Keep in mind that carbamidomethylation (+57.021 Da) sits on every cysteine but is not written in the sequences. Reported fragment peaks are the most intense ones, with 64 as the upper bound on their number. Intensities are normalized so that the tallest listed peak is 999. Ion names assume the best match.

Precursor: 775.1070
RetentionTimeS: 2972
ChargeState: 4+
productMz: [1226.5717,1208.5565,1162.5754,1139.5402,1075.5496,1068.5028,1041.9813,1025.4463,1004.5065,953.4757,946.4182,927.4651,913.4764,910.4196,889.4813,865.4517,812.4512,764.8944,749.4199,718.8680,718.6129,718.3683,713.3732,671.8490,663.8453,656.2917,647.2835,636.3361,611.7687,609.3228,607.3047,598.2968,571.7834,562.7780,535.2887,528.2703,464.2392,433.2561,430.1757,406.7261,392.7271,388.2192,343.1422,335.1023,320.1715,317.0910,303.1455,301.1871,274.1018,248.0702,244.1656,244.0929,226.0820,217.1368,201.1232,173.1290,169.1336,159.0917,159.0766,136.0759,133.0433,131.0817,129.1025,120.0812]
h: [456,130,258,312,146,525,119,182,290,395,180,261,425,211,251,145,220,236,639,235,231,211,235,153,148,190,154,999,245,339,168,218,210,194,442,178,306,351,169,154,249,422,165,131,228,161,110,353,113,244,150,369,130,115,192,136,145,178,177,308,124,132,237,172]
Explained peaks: F immonium 120.0812; y1-H2O 129.1025; internal SA-CO 131.0817; C(cam) immonium 133.0433; Y immonium 136.0759; internal SA 159.0766; internal LS-CO 173.1290; internal LS 201.1232; internal DQ 244.0929; y2 244.1656; internal SC 248.0702; internal SAD 274.1018; y3 301.1871; b2-NH3 303.1455; internal SCS-H2O 317.0910; b2 320.1715; internal SCS 335.1023; y4 388.2192; b7-H3PO4²⁺ 406.7261; b3 433.2561; b8-H3PO4²⁺ 464.2392; b9-H3PO4²⁺ 528.2703; y5 535.2887; b10-H3PO4²⁺ 571.7834; b11-H3PO4²⁺ 607.3047; b10-H2O²⁺ 611.7687; y6 636.3361; b11-H2O²⁺ 647.2835; b11²⁺ 656.2917; b12-H3PO4²⁺ 663.8453; b6-H3PO4 713.3732; y7 749.4199; y9-CH4SO 889.4813; b7 910.4196; b8-H3PO4 927.4651; y9 953.4757; y10-CH4SO 1004.5065; b8 1025.4463; y10 1068.5028; y11-CH4SO 1075.5496; y11 1139.5402; y12-CH4SO 1162.5754; y12-H2O 1208.5565; y12 1226.5717
Suggested sequence: YRLPS(ph)NVDQSALSCSLSADGM(ox)LTFSGPK, 0.98
Modified residues: phosphorylation on S5 and oxidation on M21; Calculated mass: 3096.3934 Da; Error: +1.8 ppm; Bond coverage: 15 of 27; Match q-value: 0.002; Organism: Bos taurus; Neutral mass: 3096.399 Da; Residues the ladder does not order: Y1-R2, P4-V7, Q9-A11, L12-L16, G20-M21, P27-K28

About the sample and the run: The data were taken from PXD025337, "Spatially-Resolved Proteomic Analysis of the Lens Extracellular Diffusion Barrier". Sample from Bos taurus. Sample conditions: material: lens cortex (laser capture microdissected). The digestion used trypsin. Fragmentation: HCD; instrument: Q Exactive Plus.